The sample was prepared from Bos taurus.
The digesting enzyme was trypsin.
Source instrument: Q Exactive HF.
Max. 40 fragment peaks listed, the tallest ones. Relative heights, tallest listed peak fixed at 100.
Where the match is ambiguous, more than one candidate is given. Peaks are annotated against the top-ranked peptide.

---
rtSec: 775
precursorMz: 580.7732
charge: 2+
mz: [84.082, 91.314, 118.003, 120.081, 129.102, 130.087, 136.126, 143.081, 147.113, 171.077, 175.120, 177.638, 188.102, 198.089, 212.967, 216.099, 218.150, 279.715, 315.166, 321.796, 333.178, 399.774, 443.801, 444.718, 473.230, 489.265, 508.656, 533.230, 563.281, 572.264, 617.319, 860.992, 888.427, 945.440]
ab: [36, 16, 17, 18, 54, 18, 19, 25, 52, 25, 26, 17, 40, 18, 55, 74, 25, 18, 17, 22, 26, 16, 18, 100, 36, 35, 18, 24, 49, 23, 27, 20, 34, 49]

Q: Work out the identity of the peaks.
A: 444.718 = y(8) 2+, 216.099 = b(2), 129.102 = y(1)-H2O, 147.113 = y(1), 945.440 = y(9), 188.102 = a(2), 84.082 = immonium K-NH3, 473.230 = y(9) 2+, 489.265 = y(5), 888.427 = y(8), 617.319 = y(6), 218.150 = y(2), 143.081 = internal AA, 572.264 = prec-NH3 2+, 198.089 = b(2)-H2O, 130.087 = y(1)-NH3

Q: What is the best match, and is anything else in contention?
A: NTGPC(pam)QEAAAK [99%]